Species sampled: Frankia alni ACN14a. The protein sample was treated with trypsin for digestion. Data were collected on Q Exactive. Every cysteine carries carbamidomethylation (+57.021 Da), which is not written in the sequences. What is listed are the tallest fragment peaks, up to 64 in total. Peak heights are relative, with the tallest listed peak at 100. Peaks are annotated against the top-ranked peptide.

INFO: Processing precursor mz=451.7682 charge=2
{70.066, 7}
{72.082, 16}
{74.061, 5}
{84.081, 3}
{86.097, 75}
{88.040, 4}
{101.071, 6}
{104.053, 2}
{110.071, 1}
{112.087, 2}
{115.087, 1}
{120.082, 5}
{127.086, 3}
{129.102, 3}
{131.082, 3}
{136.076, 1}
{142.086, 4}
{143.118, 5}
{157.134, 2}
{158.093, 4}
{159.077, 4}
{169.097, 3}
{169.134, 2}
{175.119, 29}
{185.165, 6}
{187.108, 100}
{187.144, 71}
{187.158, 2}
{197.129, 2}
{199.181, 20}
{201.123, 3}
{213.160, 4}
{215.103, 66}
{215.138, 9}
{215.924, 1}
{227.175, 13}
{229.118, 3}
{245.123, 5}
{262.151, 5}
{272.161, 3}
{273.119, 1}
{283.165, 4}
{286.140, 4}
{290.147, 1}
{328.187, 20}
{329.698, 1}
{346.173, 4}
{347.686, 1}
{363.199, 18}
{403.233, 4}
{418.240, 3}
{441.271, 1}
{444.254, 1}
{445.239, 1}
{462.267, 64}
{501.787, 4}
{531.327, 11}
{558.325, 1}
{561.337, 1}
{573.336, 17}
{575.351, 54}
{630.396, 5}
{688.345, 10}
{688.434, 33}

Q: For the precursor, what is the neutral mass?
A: The m/z less the proton mass (1.00728), all multiplied by 2, is 901.522 Da.

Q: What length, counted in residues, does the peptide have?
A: The peptide has 8 residues.

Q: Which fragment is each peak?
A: 175.12 (y1 +R), 262.15 (y2 +S), 363.20 (y3 +T), 462.27 (y4 +V), 575.35 (y5 +L), 688.43 (y6 +L), 215.10 (b2 +DV), 328.19 (b3 +L), 441.27 (b4 +L), 158.09 (y1-17), 245.12 (y2-17), 346.17 (y3-17), 444.25 (y4-18), 445.24 (y4-17), 558.33 (y5-17), 88.04 (a1), 187.11 (a2), 185.17 (internal VL-28), 199.18 (internal LL-28), 201.12 (internal VT), 213.16 (internal VL), 227.18 (internal LL), 72.08 (V immonium), 74.06 (T immonium), 86.10 (L/I immonium), 112.09 (R-17 immonium)

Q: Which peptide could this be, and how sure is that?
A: DVLLVTSR - 99%

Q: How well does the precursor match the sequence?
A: The m/z should be 451.7689 in theory, so the error is -1.6 ppm.

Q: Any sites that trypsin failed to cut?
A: None were missed.

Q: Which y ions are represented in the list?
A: y1, y2, y3, y4, y5 and y6.

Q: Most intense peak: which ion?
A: The m/z 187.108 peak is a2, meaning the first 2 residues (DV), charge 1+, minus CO.